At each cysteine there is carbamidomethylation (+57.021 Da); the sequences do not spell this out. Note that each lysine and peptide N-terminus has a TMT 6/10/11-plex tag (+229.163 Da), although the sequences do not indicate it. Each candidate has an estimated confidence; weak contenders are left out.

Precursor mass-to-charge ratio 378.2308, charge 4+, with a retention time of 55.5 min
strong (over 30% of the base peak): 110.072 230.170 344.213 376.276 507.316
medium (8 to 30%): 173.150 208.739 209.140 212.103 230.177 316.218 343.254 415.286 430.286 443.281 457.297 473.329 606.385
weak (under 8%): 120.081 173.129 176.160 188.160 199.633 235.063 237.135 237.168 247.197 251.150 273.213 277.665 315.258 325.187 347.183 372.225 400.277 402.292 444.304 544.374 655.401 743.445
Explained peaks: y1 +K 376.28, y2 +M 507.32, y3 +V 606.39, y4 +H 743.45, y4^2+ 372.23, b1 +N 344.21, b2 +V 443.28, a1 316.22, a2 415.29, int HV-CO 209.14, int PN 212.10, int HV 237.14, int LH 251.15, int PNL 325.19, imm H 110.07, tag ion 230.17
Proposed peptide: NVPNLHVMK
P(correct): 99%
PTMs: only the fixed ones | Calculated mass: 1508.8903 Da | Share of listed intensity explained: 70% | Bond coverage: 6 of 8 | Order not fixed by the main ion series: P3-L5

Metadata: The biological material was derived from Homo sapiens. Sample conditions: run type: fraction series; material: cells; fraction: 7. Proteolytic enzyme: trypsin. The measurements used Q Exactive HF as the mass spectrometer and HCD for fragmentation.